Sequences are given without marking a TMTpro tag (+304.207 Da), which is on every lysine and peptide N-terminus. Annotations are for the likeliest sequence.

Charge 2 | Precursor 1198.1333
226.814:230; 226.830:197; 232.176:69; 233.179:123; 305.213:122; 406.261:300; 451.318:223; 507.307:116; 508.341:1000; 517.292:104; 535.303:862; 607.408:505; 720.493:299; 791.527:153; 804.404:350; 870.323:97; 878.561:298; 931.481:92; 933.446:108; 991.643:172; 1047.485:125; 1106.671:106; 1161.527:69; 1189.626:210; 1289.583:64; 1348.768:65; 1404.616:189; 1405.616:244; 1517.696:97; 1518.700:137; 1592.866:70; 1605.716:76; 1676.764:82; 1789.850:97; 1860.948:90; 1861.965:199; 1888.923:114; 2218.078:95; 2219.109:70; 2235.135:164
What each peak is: 451.318 [y(1)]; 508.341 [y(2)]; 607.408 [y(3)]; 720.493 [y(4)]; 791.527 [y(5)]; 878.561 [y(6)]; 991.643 [y(7)]; 1106.671 [y(8)]; 1348.768 [y(10)]; 1860.948 [y(15)]; 406.261 [b(1)]; 535.303 [b(2)]; 804.404 [b(5)]; 933.446 [b(6)]; 1047.485 [b(7)]; 1161.527 [b(8)]; 1289.583 [b(9)]; 1404.616 [b(10)]; 1517.696 [b(11)]; 517.292 [b(2)-H2O]; 507.307 [a(2)]; 1189.626 [precursor-NH3++]; 305.213 [intact tag]; 1405.616 [b(10) M+1]; 1518.700 [b(11) M+1]; 1861.965 [y(15) M+1]
Best candidate: TEPGDENNQDISALVGK
Confidence: 99%
Modifications: only the fixed ones
Chemical formula: C89[13C]14H169N23[15N]4O37
Matched intensity: 80%
Order not shown by the fragments: P3-D5

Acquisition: For digestion, trypsin was used. Measured on Orbitrap Fusion Lumos.